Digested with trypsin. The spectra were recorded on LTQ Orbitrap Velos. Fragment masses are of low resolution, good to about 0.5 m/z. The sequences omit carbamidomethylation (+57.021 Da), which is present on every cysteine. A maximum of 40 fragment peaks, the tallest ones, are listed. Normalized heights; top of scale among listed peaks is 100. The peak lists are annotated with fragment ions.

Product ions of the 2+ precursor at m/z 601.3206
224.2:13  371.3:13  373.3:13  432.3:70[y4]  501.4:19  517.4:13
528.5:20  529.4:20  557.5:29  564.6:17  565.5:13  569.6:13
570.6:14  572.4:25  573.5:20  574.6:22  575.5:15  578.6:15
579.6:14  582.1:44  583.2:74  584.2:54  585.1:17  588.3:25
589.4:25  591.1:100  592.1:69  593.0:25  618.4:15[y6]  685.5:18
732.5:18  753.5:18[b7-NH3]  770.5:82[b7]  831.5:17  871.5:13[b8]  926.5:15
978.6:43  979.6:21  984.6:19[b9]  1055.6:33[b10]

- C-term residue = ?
  Q, that is, glutamine.

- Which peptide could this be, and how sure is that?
  - LIDNQSVTLAQ (prob. 98%)

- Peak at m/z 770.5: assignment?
  It is b7 at m/z 770.5: the first 7 residues (LIDNQSV), charge 1+.

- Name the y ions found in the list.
  y4 and y6.